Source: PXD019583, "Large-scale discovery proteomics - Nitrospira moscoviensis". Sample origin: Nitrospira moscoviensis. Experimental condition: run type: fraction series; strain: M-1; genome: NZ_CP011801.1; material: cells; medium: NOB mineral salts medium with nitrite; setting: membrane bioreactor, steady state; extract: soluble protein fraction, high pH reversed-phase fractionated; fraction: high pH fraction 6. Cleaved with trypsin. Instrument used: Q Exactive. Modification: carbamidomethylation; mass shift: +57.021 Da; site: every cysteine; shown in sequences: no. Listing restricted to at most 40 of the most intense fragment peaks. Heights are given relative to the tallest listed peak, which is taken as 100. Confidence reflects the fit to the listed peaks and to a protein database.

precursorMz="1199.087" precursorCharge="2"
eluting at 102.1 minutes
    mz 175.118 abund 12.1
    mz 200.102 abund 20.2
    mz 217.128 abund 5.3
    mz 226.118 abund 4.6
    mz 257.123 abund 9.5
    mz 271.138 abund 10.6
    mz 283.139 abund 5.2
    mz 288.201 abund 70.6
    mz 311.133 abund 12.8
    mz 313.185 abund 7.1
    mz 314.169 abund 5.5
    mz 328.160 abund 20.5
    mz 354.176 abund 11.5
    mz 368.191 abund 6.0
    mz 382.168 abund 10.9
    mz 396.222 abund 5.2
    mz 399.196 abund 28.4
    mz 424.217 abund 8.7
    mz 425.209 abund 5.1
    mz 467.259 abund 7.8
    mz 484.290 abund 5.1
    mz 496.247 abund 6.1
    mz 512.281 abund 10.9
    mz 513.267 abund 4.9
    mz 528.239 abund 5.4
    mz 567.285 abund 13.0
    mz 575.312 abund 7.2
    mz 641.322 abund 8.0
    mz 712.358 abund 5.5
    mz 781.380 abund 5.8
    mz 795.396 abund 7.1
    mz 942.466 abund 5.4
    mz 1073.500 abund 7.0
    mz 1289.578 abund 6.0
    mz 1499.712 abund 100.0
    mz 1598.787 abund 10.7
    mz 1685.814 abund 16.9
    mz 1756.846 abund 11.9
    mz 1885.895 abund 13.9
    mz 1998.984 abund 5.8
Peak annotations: y1 (175.118) | y2 (288.201) | y5 (575.312) | y7 (795.396) | y8 (942.466) | y9 (1073.500) | y11 (1289.578) | y13 (1499.712) | y14 (1598.787) | y15 (1685.814) | y16 (1756.846) | y17 (1885.895) | y18 (1998.984) | b3 (200.102) | b4 (328.160) | b5 (399.196) | b6 (512.281) | b7 (641.322) | b8 (712.358) | b4-NH3 (311.133) | b5-NH3 (382.168) | b9-H2O (781.380) | a6 (484.290) | GAQ internal (257.123) | AQA internal (271.138) | QAI internal (313.185) | AIE internal (314.169)
Candidate: AGAQAIEASVPLSEMFGYATDLR
Reliability: 99%
Mods: none
Elemental formula: C105H165N27O35S
Intensity explained: 83%
Cleavages seen: 15 of 22
Source protein: Elongation factor G (fusA, A0A0K2G9I2)
Taxon: Nitrospira moscoviensis
Observed mass: 2396.159 Da